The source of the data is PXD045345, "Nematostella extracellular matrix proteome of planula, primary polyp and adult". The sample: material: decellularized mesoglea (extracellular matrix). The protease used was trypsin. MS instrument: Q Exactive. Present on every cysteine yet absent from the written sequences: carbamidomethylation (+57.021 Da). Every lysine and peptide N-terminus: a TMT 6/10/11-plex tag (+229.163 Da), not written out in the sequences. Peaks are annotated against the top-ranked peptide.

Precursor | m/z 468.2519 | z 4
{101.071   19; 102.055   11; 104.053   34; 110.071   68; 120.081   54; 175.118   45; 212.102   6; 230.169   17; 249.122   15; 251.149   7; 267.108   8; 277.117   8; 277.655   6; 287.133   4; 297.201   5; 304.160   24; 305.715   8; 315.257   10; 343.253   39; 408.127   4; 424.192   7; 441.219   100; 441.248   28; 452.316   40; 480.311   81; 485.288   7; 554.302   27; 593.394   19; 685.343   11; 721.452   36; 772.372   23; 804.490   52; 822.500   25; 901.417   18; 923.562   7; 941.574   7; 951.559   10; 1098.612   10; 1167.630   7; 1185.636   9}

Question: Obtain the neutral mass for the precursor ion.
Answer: 1868.978 Da, from (m/z − 1.00728) × 4.

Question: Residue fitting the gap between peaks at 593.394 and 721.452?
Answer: The residue mass of glutamine (Q) is 128.059, which matches the gap of 128.058.

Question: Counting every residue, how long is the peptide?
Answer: Number of residues: 13.

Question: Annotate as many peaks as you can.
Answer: 175.118 [y1+] | 304.160 [y2+] | 441.219 [y3+] | 554.302 [y4+] | 277.655 [y4++] | 685.343 [y5+] | 772.372 [y6+] | 901.417 [y7+] | 343.253 [b1+] | 480.311 [b2+] | 593.394 [b3+] | 297.201 [b3++] | 721.452 [b4+] | 822.500 [b5+] | 485.288 [b6++] | 1098.612 [b7+] | 1185.636 [b8+] | 287.133 [y2-NH3+] | 424.192 [y3-NH3+] | 804.490 [b5-H2O+] | 951.559 [b6-H2O+] | 1167.630 [b8-H2O+] | 315.257 [a1+] | 452.316 [a2+] | 249.122 [int. TF] | 251.149 [int. HL] | 267.108 [int. HE] | 277.117 [int. FE] | 101.071 [imm Q] | 102.055 [imm E] | 104.053 [imm M] | 110.071 [imm H] | 120.081 [imm F] | 230.169 [whole tag]

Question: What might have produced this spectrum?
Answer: LHLQTFESMIHER
Conf.: 99%

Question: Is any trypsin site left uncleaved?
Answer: The peptide contains none.